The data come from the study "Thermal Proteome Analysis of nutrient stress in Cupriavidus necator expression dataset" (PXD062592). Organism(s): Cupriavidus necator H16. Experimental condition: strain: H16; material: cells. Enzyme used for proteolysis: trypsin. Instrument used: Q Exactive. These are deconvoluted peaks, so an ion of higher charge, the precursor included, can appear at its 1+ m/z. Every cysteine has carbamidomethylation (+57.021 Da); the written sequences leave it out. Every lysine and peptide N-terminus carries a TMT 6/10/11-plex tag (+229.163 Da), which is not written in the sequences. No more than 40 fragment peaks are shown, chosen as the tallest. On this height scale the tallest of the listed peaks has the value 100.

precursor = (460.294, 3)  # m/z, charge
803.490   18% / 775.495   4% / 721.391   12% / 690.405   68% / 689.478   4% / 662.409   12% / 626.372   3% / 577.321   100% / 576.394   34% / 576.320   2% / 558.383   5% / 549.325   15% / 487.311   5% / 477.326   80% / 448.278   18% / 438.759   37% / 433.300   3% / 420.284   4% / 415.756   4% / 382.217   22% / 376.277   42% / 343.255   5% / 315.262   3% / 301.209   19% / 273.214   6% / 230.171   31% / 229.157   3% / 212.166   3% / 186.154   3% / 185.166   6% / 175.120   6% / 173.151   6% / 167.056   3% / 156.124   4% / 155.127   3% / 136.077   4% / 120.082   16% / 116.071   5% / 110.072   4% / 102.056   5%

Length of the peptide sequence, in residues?
8 amino acid residues.

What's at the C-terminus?
The residue is lysine (K).

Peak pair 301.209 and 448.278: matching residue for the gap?
Measured gap 147.069 versus residue mass 147.068: a match to phenylalanine (F).

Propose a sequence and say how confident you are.
AFELLVTK (confident, 99%)

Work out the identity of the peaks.
immonium E 102.06; immonium F 120.08; cleaved tag 230.17; a1+ 273.21; b1+ 301.21; y1+ 376.28; a2+ 420.28; b2+ 448.28; y2+ 477.33; a3+ 549.33; y3-H2O+ 558.38; y3+ 576.39; b3+ 577.32; a4+ 662.41; y4+ 689.48; b4+ 690.41; a5+ 775.50; b5+ 803.49

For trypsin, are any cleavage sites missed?
No missed cleavages.

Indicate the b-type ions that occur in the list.
b1, b2, b3, b4 and b5.